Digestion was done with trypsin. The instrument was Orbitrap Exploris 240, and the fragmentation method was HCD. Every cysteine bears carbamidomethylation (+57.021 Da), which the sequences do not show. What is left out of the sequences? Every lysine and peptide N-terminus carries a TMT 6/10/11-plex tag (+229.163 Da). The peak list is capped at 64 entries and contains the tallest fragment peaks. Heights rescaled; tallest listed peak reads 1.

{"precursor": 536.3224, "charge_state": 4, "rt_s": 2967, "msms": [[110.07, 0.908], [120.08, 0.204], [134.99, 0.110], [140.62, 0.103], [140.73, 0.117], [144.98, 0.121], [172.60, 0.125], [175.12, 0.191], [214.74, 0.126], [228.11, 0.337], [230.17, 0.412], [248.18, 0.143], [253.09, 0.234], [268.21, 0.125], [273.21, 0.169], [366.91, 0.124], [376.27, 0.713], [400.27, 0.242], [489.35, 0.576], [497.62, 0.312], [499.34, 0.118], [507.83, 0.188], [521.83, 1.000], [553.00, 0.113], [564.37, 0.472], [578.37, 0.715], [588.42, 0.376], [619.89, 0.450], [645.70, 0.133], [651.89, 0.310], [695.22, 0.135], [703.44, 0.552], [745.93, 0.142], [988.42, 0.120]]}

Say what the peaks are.
m/z 376.27: y1
m/z 489.35: y2
m/z 588.42: y3
m/z 703.44: y4
m/z 400.27: b2
m/z 499.34: b3
m/z 521.83: b6^2+
m/z 578.37: b7^2+
m/z 651.89: b8^2+
m/z 273.21: a1
m/z 253.09: internal-HD
m/z 110.07: imm(H)
m/z 230.17: intact tag

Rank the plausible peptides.
AVVGEKIM[+15.9949]HDVIK
Reliability: almost certain